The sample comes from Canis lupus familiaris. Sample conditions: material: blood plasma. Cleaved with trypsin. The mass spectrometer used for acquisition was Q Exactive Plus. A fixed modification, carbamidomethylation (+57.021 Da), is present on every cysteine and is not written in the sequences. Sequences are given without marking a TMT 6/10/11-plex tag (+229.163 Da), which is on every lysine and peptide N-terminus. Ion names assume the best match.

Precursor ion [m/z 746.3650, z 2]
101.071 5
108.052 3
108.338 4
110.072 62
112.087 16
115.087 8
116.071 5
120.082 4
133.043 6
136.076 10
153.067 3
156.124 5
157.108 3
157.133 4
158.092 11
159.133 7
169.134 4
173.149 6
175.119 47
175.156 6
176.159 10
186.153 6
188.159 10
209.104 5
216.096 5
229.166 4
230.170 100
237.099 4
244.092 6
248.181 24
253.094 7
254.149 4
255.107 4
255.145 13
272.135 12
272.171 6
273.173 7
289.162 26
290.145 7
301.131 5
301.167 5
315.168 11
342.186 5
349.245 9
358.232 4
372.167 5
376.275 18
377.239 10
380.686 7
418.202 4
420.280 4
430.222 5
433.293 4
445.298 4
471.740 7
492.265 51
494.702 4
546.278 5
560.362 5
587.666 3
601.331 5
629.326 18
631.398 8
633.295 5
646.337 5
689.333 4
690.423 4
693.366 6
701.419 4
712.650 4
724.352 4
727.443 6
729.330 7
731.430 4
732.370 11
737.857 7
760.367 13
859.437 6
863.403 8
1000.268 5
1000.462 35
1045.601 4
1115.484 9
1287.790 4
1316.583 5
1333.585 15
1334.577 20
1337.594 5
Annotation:
* 175.119 = y_1+ +R
* 289.162 = y_2+ +N
* 418.202 = y_3+ +E
* 633.295 = y_5+ +TN
* 732.370 = y_6+ +V
* 863.403 = y_7+ +M
* 1000.462 = y_8+ +H
* 1115.484 = y_9+ +D
* 377.239 = b_1+ +F
* 492.265 = b_2+ +D
* 629.326 = b_3+ +H
* 760.367 = b_4+ +M
* 859.437 = b_5+ +V
* 430.222 = b_5++
* 157.108 = y_1-H2O+
* 158.092 = y_1-NH3+
* 272.135 = y_2-NH3+
* 471.740 = b_6-H2O++
* 349.245 = a_1+
* 601.331 = a_3+
* 737.857 = p-NH3++
* 216.096 = TN internal
* 244.092 = NE internal
* 253.094 = DH internal
* 315.168 = VTN internal
* 110.072 = immonium H
* 112.087 = immonium R-NH3
* 120.082 = immonium F
* 230.170 = intact tag
Likeliest peptide: FDHMVTNENR (0.99)
Modifications: only the fixed ones
Molecular formula: C60[13C]4H99N18[15N]O20S
Error: +1.0 ppm
Backbone bonds with an ion: 8 of 9
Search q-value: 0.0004
Neutral mass: 1490.715 Da